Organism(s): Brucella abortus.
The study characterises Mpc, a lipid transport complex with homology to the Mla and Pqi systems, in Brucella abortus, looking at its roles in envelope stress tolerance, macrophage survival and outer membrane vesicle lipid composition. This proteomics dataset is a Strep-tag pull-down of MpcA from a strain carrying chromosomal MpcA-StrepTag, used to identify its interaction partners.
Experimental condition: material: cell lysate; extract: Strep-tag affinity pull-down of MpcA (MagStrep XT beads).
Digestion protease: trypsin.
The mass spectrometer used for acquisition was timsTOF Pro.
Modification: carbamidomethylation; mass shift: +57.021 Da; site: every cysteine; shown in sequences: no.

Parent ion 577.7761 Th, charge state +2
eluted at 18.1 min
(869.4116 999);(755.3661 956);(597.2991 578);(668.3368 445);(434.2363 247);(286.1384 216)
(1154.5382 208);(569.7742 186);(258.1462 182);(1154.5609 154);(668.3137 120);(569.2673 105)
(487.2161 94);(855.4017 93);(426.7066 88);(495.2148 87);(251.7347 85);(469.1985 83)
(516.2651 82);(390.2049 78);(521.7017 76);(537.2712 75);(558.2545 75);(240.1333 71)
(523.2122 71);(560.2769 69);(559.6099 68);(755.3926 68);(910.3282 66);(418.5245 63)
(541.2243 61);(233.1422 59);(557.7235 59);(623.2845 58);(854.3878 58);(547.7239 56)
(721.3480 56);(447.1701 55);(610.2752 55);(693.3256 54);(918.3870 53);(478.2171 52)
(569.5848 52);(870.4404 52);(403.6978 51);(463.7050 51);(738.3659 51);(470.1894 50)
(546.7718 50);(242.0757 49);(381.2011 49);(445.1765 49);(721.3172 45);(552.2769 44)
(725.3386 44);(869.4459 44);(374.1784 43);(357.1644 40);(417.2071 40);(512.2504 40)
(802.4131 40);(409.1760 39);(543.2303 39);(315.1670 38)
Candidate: N(deam)GINSAYTTGR - 95%
Modified residues: deamidation on N1 | Monoisotopic mass: 1153.5364 Da | Precursor error: +1.1 ppm | Bonds covered: 5 of 10 | Organism: Brucella abortus | Neutral mass: 1153.538 Da | Residues whose order the peaks leave open: N1-I3, T8-R11
Ion assignments: 434.2363 [y4], 597.2991 [y5], 668.3368 [y6], 755.3661 [y7], 869.4116 [y8], 286.1384 [b3], 487.2161 [b5], 558.2545 [b6], 721.3172 [b7], 417.2071 [y4-NH3], 469.1985 [b5-H2O], 470.1894 [b5-NH3], 541.2243 [b6-NH3], 258.1462 [a3], 693.3256 [a7], 569.2673 [p-NH3++], 1154.5382 [p], 315.1670 [internal INS]